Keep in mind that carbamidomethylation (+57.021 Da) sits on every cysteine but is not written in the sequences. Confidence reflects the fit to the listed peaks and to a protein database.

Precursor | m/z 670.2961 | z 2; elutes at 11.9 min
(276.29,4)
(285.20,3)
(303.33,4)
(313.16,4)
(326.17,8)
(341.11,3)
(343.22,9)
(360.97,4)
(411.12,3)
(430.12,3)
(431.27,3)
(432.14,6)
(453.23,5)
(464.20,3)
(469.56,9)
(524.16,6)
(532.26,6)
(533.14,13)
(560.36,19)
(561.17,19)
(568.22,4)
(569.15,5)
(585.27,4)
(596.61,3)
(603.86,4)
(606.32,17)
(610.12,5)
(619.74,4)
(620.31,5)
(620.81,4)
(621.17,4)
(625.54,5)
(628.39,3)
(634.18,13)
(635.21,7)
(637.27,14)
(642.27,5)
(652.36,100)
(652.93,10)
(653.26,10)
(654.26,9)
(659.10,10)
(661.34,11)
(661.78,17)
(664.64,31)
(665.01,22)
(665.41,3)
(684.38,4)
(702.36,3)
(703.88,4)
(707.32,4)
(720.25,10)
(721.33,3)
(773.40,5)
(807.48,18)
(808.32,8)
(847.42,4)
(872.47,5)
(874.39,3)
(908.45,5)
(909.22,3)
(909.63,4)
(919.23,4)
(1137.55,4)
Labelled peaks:
y2-H2O	285.20
y3	431.27
b4	432.14
y4	532.26
b5	533.14
y10-H2O^2	560.36
b6	620.31
precursor-H2O^2	661.34
y6-H2O	702.36
b7	707.32
y6	720.25
y6 isotope	721.33
y7	807.48
b8	808.32
y8	908.45
Peptide call: AMNDTSSTTQQR, 99%
Elemental formula: C50H86N18O23S
Calculated mass: 1338.5834 Da
Precursor mass error: -4.3 ppm
Source protein: PIPK domain-containing protein (AB1Y20_014941, A0AB34JWD3)
Protein's organism: Prymnesium parvum
Order taken from the database: A1-D4, Q10-R12

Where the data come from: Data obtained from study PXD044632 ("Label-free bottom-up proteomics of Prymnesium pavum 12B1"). Organism of origin: Prymnesium parvum. Peptides were produced with trypsin as the protease. The mass spectrometer used was Orbitrap Fusion, with CID as the fragmentation method. Fragment tolerance: 0.5 m/z.